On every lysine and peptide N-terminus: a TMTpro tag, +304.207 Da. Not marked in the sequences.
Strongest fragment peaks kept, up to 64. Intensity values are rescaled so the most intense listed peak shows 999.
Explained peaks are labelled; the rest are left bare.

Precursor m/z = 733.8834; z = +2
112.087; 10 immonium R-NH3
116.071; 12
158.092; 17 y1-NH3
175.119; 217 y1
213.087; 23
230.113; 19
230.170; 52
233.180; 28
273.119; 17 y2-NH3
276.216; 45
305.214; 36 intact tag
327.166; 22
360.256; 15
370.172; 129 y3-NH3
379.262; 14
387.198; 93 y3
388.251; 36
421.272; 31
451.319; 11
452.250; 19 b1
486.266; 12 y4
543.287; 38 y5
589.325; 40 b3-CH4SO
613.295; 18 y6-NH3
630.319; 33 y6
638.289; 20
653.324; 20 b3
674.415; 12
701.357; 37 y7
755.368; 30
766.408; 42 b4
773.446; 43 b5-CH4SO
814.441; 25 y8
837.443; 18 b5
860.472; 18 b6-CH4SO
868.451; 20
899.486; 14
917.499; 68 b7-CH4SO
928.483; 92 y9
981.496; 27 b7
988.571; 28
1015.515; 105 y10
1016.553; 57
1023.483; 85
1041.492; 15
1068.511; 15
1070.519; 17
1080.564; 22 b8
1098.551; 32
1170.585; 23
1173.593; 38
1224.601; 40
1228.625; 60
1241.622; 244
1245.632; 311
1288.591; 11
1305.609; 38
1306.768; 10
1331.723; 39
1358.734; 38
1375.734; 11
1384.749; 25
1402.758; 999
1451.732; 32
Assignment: M[Oxidation]SNLASGVPDR [very strong, 99%]
PTMs: oxidation on M1
Chemical formula: C54[13C]7H104N16[15N]2O21S
Precursor mass error: +0.2 ppm
Intensity explained: 32%
Backbone bonds with an ion: 9 of 10
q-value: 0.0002
Observed mass: 1465.752 Da
Order not fixed by the main ion series: P9-D10

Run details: The specimen is from Mus musculus. Sample conditions: strain: C57BL/6J; genotype: wild type; mixed in run: ages 6, 15, 24 and 30 months. The protein sample was treated with trypsin for digestion. The instrument was Orbitrap Fusion Lumos.